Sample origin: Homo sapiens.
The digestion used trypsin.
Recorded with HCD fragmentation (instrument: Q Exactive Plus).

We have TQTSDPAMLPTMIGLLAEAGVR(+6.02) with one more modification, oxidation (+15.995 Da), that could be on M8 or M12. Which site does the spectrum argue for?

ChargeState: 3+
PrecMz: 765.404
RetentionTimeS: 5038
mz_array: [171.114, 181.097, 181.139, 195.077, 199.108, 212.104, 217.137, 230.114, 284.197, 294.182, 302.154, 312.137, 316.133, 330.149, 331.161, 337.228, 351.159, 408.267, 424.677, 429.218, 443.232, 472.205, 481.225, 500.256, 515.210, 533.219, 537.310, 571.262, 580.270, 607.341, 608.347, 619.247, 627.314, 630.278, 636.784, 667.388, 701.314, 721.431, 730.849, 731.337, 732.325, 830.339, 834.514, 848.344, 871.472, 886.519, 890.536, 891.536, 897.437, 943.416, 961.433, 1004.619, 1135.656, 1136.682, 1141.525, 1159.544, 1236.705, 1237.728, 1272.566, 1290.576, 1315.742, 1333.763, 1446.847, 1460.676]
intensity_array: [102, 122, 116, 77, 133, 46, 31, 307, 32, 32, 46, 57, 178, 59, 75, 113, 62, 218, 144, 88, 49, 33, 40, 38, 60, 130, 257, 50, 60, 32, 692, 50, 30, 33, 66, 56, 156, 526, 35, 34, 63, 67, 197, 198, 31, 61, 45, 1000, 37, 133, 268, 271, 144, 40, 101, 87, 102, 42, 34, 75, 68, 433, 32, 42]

With the modification on M8 there is a fit to b8 at 848.344, b9 at 961.433 and y13 at 1333.763; with it on M12 there is not. Result: site M8, TQTSDPAM(+15.99)LPTMIGLLAEAGVR(+6.02).

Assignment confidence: 0.99
What each peak is: 171.11: IG internal, 181.10: PT-H2O internal, 181.14: y1, 199.11: PT internal, 212.10: b2-H2O, 230.11: b2, 284.20: IGL internal, 302.15: MIG internal, 312.14: PTM-H2O internal, 316.13: PAM(+15.99) internal, 330.15: PTM internal, 331.16: b3, 337.23: y3, 408.27: y4, 429.22: PAM(+15.99)L internal, 443.23: LPTM internal, 500.26: PTMIG internal, 515.21: b5-H2O, 533.22: b5, 537.31: y5, 608.35: y6, 627.31: PAM(+15.99)LPT internal, 630.28: b6, 667.39: y13 2+, 701.31: b7, 721.43: y7, 830.34: b8-H2O, 834.51: y8, 848.34: b8, 891.54: y9, 897.44: b9-CH4SO, 943.42: b9-H2O, 961.43: b9, 1004.62: y10, 1135.66: y11, 1141.53: b11-H2O, 1159.54: b11, 1236.71: y12, 1272.57: b12-H2O, 1290.58: b12, 1315.74: y13-H2O, 1333.76: y13, 1446.85: y14, 1460.68: b14